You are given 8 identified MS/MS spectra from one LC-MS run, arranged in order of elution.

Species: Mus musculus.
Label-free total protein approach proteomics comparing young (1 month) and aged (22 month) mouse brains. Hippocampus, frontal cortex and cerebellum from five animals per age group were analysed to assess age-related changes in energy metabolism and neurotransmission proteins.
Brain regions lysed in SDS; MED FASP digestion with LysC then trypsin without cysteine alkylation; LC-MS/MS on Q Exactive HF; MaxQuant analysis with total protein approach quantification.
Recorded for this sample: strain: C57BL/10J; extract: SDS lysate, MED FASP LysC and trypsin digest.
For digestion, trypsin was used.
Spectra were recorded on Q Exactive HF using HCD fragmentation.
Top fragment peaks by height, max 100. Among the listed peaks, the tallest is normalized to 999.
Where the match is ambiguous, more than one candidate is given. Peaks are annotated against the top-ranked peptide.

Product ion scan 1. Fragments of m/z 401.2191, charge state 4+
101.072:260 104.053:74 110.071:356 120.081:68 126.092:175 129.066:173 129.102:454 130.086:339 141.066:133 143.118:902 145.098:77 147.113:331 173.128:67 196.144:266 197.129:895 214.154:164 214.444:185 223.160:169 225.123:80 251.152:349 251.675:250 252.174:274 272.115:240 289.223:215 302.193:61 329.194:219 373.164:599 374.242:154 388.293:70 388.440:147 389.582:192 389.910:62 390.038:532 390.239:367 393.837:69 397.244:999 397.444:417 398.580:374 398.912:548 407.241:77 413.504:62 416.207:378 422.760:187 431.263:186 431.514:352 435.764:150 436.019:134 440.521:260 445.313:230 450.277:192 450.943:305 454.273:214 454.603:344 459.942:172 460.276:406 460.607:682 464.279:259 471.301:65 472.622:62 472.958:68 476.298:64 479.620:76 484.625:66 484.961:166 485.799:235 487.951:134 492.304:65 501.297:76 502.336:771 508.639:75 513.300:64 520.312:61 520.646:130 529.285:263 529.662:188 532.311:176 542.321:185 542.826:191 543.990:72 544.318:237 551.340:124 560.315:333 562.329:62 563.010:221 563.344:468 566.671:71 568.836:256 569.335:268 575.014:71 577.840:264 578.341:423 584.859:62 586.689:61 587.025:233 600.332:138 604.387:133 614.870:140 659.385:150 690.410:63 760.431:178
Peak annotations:
immonium Q: 101.072
immonium M: 104.053
y1-H2O: 129.102
y1-NH3: 130.086
y1: 147.113
b3: 416.207
y5: 560.315
b5: 600.332
y6: 659.385
y7: 760.431
Possible peptides: {"MRQLANQTVGRAEK": 0.90}
Modifications: none | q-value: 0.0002 | Precursor neutral mass: 1600.847 Da

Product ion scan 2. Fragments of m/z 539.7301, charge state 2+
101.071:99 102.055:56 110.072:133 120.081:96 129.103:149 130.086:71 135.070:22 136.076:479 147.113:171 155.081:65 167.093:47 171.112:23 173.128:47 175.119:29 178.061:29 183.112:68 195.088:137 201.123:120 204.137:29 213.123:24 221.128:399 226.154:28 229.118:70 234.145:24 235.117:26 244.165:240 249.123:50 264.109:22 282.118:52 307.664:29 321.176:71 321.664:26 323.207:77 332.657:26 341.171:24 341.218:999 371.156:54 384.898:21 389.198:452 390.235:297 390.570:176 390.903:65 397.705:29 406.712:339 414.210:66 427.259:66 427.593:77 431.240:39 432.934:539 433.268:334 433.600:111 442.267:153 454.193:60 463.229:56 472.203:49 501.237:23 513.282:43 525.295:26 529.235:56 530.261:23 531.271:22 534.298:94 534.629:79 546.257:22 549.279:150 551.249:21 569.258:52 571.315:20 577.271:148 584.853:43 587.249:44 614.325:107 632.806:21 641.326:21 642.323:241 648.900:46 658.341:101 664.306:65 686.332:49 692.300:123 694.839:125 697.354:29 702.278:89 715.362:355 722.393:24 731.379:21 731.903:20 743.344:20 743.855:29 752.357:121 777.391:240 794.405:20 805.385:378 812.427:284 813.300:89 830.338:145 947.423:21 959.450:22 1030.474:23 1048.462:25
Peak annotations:
immonium Q: 101.071
immonium F: 120.081
y1-H2O: 129.103
y1-NH3: 130.086
immonium Y: 136.076
y1: 147.113
a2: 221.128
y2: 234.145
b2: 249.123
y3: 321.176
y5: 587.249
y6: 702.278
y7-NH3: 813.300
y7: 830.338
Possible peptides: {"TFQDCYSSK": 0.99}
Modifications: none | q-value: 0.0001 | Precursor neutral mass: 1077.446 Da

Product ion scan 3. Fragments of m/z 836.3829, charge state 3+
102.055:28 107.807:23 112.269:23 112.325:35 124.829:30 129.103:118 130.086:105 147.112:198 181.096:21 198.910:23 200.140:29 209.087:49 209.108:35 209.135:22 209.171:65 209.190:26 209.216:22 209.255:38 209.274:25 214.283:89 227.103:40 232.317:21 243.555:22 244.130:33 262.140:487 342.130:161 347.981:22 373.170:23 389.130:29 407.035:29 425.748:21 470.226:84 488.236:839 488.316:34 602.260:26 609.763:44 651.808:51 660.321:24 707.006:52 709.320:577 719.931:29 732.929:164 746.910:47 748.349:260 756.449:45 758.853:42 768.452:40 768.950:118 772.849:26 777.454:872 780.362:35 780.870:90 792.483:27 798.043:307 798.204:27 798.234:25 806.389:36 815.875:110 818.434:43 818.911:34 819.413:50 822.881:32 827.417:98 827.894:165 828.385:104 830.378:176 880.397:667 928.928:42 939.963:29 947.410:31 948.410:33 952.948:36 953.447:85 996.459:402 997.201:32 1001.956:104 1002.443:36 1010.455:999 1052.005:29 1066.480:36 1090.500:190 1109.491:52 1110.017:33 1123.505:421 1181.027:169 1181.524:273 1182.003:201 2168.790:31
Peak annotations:
immonium E: 102.055
y1-H2O: 129.103
y1-NH3: 130.086
y1: 147.112
EP internal: 227.103
y2-H2O: 244.130
y2: 262.140
PED internal: 342.130
y3-H2O: 373.170
b4: 389.130
y4-H2O: 470.226
y4: 488.236
b13 2+: 651.808
b14 2+: 709.320
y6: 748.349
b16 2+: 780.362
y15 2+: 780.870
y23 3+: 798.043
b17 2+: 815.875
parent-H2O 3+: 830.378
b18 2+: 880.397
b19 2+: 928.928
b9: 947.410
b9 13C: 948.410
y9-NH3: 1002.443
b20 2+: 1010.455
y10: 1090.500
b22 2+: 1123.505
b23 2+: 1181.027
b23 2+ 13C: 1181.524
Possible peptides: {"DSGEVSSREGRAADAAAEPYPEDK": 0.90}
Modifications: none | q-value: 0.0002 | Precursor neutral mass: 2506.127 Da

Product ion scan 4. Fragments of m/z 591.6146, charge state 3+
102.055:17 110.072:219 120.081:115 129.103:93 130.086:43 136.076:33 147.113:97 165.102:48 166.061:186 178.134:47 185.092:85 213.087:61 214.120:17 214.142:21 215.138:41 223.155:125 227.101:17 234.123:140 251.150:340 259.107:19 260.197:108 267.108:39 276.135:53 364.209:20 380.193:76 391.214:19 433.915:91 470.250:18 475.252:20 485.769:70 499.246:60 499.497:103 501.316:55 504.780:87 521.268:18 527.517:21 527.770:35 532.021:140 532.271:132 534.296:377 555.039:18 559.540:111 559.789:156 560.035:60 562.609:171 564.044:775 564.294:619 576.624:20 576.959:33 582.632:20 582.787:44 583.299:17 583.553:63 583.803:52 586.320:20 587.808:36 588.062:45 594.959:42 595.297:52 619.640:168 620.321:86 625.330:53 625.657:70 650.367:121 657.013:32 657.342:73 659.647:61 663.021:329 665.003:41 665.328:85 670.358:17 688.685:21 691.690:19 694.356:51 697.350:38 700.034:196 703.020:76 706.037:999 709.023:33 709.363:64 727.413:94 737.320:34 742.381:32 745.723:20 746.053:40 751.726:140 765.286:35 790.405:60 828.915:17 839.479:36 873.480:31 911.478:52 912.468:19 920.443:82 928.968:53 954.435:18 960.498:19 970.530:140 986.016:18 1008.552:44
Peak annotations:
immonium E: 102.055
immonium F: 120.081
y1-H2O: 129.103
y1-NH3: 130.086
y1: 147.113
b2-NH3: 259.107
b2: 276.135
y6 2+: 364.209
y4: 501.316
y9 2+: 504.780
y6: 727.413
b6: 765.286
y9: 1008.552
Possible peptides: {"FQEQECPPSPEPTRK": 0.90}
Modifications: none | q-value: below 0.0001 | Precursor neutral mass: 1771.822 Da

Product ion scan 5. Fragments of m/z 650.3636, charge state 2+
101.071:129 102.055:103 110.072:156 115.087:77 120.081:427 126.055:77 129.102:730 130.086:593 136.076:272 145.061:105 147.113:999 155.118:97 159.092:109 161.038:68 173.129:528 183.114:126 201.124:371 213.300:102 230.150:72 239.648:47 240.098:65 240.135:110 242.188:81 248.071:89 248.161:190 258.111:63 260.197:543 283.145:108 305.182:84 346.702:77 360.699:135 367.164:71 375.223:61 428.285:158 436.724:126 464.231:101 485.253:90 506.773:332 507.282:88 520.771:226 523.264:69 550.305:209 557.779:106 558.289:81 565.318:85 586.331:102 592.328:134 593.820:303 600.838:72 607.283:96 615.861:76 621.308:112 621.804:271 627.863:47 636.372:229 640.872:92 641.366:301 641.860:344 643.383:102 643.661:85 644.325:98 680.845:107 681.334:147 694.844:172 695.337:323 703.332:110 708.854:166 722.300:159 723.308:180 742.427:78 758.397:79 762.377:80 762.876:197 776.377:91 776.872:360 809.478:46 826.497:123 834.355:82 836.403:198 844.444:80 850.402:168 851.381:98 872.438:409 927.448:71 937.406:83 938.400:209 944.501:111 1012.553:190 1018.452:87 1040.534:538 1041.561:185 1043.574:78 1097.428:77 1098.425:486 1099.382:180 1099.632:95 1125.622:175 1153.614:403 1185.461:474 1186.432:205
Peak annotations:
immonium Q: 101.071
y1-H2O: 129.102
y1-NH3: 130.086
y1: 147.113
immonium W: 159.092
a2: 173.129
b2-H2O: 183.114
b2: 201.124
y2-H2O: 242.188
y2: 260.197
y4: 428.285
b7 2+: 436.724
b8 2+: 485.253
b9 2+: 520.771
y9 2+: 550.305
y10 2+: 593.820
parent-H2O 2+: 641.366
b6: 758.397
y7: 826.497
a7: 844.444
b7: 872.438
b9: 1040.534
a10: 1125.622
b10: 1153.614
Possible peptides: {"LSSWQRNPALK": 0.99}
Modifications: none | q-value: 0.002 | Precursor neutral mass: 1298.713 Da

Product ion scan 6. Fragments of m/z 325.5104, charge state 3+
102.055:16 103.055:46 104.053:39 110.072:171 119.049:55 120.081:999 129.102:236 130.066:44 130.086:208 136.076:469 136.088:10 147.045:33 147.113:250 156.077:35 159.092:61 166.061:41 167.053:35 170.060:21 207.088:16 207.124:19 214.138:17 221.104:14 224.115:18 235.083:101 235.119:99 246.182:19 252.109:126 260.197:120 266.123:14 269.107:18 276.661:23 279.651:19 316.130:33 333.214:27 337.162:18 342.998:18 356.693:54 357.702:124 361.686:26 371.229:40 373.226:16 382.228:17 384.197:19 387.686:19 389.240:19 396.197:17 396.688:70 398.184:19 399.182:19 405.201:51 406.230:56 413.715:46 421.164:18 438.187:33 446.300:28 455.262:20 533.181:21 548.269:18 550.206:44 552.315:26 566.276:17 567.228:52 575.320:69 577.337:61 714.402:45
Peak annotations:
immonium M: 104.053
immonium H: 110.072
y1-H2O: 129.102
y1-NH3: 130.086
immonium Y: 136.076
y1: 147.113
y2: 246.182
y3: 333.214
y6 2+: 357.702
b3: 398.184
y7 2+: 406.230
y4: 446.300
PHMLS internal: 566.276
y5: 577.337
y6: 714.402
Possible peptides: {"YPHMLSVK": 0.99}
Modifications: none | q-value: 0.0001 | Precursor neutral mass: 973.509 Da

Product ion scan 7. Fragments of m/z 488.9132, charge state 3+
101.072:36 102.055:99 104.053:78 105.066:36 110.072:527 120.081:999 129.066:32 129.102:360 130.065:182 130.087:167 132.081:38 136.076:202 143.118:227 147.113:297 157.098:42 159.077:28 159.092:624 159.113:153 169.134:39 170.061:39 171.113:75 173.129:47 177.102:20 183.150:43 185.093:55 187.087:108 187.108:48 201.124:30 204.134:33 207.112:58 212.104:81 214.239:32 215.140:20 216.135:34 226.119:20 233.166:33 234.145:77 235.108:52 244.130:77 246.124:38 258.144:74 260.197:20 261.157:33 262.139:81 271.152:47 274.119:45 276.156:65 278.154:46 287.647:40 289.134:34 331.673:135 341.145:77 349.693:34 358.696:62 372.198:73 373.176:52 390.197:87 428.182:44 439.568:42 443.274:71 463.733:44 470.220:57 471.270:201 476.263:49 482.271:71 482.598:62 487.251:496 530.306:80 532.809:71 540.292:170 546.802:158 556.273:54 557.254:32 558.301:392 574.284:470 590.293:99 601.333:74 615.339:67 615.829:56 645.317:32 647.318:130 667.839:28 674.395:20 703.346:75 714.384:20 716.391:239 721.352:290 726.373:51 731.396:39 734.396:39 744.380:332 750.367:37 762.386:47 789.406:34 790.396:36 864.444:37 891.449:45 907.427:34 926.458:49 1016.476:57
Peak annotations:
immonium E: 102.055
immonium F: 120.081
y1-H2O: 129.102
y1-NH3: 130.087
y1: 147.113
SP-CO internal: 157.098
immonium W: 159.092
VS-CO internal: 159.113
TV-CO internal: 173.129
SP internal: 185.093
y3-NH3 2+: 187.087
VS internal: 187.108
TV internal: 201.124
FS-CO internal: 207.112
PN internal: 212.104
FS internal: 235.108
y4 2+: 244.130
SW-CO internal: 246.124
y2-H2O: 258.144
b2: 271.152
SW internal: 274.119
y2: 276.156
y5 2+: 287.647
PNE internal: 341.145
b3: 372.198
y3-NH3: 373.176
y3: 390.197
SPNE internal: 428.182
a4: 443.274
y4-NH3: 470.220
b4: 471.270
y4: 487.251
a5: 530.306
b5-H2O: 540.292
y5-H2O: 556.273
y5-NH3: 557.254
b5: 558.301
y5: 574.284
y6-H2O: 703.346
y6: 721.352
b6-H2O: 726.373
b6: 744.380
b7: 891.449
y7: 907.427
Possible peptides: {"NRTVSWFSPNEK": 0.99}
Modifications: none | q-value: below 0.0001 | Precursor neutral mass: 1463.718 Da

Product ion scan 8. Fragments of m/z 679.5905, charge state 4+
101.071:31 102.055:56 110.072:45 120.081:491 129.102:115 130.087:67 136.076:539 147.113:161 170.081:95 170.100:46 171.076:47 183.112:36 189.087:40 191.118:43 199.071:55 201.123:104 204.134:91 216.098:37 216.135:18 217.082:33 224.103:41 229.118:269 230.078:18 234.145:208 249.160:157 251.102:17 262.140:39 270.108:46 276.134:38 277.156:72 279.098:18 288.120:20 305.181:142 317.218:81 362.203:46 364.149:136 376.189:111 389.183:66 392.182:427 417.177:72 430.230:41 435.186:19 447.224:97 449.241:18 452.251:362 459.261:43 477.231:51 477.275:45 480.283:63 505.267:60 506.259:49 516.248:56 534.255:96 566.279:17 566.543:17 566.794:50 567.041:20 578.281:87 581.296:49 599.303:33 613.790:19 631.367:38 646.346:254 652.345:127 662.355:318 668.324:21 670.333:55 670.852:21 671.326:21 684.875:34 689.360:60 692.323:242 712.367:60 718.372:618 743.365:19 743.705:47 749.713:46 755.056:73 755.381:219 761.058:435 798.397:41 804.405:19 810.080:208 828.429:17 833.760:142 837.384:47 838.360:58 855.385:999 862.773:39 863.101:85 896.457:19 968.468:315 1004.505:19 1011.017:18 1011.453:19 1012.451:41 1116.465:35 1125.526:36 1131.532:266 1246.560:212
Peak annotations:
immonium Q: 101.071
a1: 102.055
immonium H: 110.072
immonium F: 120.081
y1-H2O: 129.102
y1-NH3: 130.087
y1: 147.113
a2: 189.087
b2-H2O: 199.071
b2: 217.082
y2: 262.140
b3-H2O: 270.108
b3: 288.120
b4-H2O: 417.177
y4: 430.230
b4: 435.186
b10 2+: 566.279
y18 3+: 646.346
y19 3+: 689.360
y20 3+: 718.372
y21 3+: 761.058
y22 3+: 810.080
y23 3+: 833.760
y24 3+: 862.773
y24 3+ 13C: 863.101
Possible peptides: {"ESAFQSEPRVSESLVRHASTSPADK": 0.99}
Modifications: none | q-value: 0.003 | Precursor neutral mass: 2714.333 Da
Probably mixed in: IDYIYNTDQSK, charge 2, m/z 680.33; its peaks: b2 229.118, y2 234.145, y3 362.203, b3 392.182, y4 477.231, b4 505.267, y5 578.281, y6 692.323, y7 855.385, y8 968.468, y9 1131.532, y10 1246.560